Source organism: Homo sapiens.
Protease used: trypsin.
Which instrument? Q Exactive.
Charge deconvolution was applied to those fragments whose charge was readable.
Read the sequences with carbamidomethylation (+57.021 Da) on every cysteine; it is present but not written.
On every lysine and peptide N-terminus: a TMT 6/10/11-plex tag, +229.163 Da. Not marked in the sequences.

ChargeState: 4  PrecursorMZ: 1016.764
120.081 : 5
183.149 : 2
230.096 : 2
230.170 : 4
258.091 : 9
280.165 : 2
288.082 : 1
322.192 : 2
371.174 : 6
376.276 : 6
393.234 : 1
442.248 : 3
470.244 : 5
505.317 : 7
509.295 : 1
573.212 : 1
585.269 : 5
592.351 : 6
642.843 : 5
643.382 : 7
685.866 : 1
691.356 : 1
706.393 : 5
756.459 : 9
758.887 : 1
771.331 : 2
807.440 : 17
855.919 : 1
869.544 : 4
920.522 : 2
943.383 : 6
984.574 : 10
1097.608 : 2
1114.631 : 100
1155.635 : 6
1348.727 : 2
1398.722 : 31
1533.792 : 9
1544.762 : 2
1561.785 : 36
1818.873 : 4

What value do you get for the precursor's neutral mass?
With 1.00728 as the proton mass, (m/z − 1.00728) × 4 = 4063.027 Da.

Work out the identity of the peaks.
y1 at 376.276; y2 at 505.317; y3 at 592.351; y4 at 706.393; y5 at 807.440; y6 at 920.522; y7(2+) at 509.295; y8 at 1114.631; y10 at 1348.727; b1 at 393.234; b3 at 643.382; b3(2+) at 322.192; b4 at 756.459; b5 at 869.544; b6 at 984.574; b8 at 1155.635; b9(2+) at 642.843; b10 at 1398.722; b11 at 1561.785; b13 at 1818.873; y8-NH3 at 1097.608; b10-NH3(2+) at 691.356; b11-NH3 at 1544.762; a11 at 1533.792; int PC-CO at 230.096; int PC at 258.091; int DGD at 288.082; int PCL at 371.174; int PCLV at 470.244; int PCLVD at 585.269; Imm-F at 120.081; whole tag at 230.170

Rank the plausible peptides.
YLHLLDGNENYPCLVDADGDVISFPPITNSEK
How sure: almost certain, 99%

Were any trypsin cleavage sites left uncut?
Missed sites: 0.

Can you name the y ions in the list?
y1, y2, y3, y4, y5, y6, y7, y8 and y10.